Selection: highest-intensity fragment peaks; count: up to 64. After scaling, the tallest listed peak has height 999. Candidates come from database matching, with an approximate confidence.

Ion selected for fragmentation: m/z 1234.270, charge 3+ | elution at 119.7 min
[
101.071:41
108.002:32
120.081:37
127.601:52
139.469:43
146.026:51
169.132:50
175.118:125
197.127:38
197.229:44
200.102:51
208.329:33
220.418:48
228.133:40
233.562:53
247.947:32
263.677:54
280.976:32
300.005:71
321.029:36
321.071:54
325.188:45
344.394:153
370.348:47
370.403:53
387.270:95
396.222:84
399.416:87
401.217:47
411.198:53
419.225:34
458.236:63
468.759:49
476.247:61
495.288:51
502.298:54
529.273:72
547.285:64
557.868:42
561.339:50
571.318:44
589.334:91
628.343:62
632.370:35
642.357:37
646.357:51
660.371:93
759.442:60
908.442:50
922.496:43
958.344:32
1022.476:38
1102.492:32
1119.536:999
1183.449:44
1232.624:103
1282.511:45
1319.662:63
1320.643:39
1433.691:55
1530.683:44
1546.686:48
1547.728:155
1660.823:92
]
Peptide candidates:
* AGISFLAVYDGSCFDPVQAVINNSLPNYNEDVLR, very high
Modifications: none
Bond coverage: 17 of 33
Measured neutral mass: 3699.788 Da
Residues whose order the peaks leave open: A1-F5, D10-D15, P16-V20, Y28-E30, V32-L33
Fragment ions: {"y1": 175.118, "y3": 387.270, "y4": 502.298, "y7": 908.442, "y8": 1022.476, "y9": 1119.536, "y10": 1232.624, "y11": 1319.662, "y12": 1433.691, "y13": 1547.728, "y14": 1660.823, "b5": 476.247, "b6": 589.334, "b7": 660.371, "b8": 759.442, "b9": 922.496, "b15": 1546.686, "b5-H2O": 458.236, "b6-H2O": 571.318, "b7-H2O": 642.357, "a2": 101.071, "a6": 561.339, "a7": 632.370, "int(PV-CO)": 169.132, "int(PV)": 197.127, "int(QA)": 200.102, "int(VQ)": 228.133, "int(PVQ)": 325.188, "int(PVQA)": 396.222, "int(SFLA)": 419.225, "int(PVQAV)": 495.288, "immonium F": 120.081}

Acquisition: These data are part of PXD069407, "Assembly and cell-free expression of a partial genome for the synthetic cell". The enzyme used for digestion was trypsin. What were the spectra measured on? Q Exactive.